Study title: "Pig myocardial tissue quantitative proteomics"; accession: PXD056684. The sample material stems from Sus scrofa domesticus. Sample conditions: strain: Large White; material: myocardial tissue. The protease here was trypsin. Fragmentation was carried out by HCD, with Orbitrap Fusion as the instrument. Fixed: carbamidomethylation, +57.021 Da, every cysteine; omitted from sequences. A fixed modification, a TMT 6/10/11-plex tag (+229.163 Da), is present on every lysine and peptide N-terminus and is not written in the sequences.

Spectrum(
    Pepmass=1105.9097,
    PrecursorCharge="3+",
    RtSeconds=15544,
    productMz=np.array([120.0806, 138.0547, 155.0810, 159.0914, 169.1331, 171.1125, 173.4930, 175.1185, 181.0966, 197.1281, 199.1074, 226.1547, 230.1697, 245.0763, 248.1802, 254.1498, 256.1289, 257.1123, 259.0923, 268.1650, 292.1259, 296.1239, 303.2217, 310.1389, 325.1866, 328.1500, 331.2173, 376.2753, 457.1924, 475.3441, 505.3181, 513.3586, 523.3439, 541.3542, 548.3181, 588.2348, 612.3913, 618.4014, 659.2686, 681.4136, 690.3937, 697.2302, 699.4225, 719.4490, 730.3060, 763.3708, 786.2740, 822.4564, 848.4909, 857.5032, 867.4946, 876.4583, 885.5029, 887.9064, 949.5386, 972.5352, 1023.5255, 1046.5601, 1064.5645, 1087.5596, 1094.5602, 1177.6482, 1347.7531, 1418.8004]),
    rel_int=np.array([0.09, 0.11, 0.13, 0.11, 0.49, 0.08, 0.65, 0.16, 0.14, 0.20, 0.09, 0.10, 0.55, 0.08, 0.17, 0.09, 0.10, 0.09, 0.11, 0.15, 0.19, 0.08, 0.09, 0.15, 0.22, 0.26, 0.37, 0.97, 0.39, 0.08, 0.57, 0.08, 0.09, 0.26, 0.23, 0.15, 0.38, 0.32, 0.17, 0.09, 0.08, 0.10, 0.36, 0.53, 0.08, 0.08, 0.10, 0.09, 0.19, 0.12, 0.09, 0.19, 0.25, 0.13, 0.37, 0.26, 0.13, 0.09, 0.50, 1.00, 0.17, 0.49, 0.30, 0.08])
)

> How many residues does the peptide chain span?
Residues: 27.

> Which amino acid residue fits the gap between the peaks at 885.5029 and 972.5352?
Between the peaks lies a gap of 87.0323, matching serine (S), for which the residue mass is 87.0320.

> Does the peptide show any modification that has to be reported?
Nope.

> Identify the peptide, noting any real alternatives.
- TPLASWSDPTEETGPVAGILDTETLEK (confidence 0.99)

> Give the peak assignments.
int(GP) 155.08, imm W 159.09, int(PV-CO) 169.13, int(VA) 171.11, int(PT-H2O) 181.10, int(PV) 197.13, int(PT) 199.11, tag ion 230.17, int(GPV) 254.15, int(TGP) 256.13, int(EE) 259.09, int(PVA) 268.17, a1 303.22, int(PTE-H2O) 310.14, int(GPVA) 325.19, int(PTE) 328.15, b1 331.22, y1 376.28, int(PTEE) 457.19, y2 505.32, a3 513.36, b3-H2O 523.34, b3 541.35, b4 612.39, y3 618.40, b5-H2O 681.41, b5 699.42, y4 719.45, y5 848.49, a6 857.50, b6-H2O 867.49, b6 885.50, y6 949.54, b7 972.54, y7-H2O 1046.56, y7 1064.56, b8 1087.56, y8 1177.65, y10 1347.75, y11 1418.80

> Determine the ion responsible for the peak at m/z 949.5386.
What appears at m/z 949.5386 is y6, namely the last 6 residues (TETLEK), charge 1+.

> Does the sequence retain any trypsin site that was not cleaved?
Zero.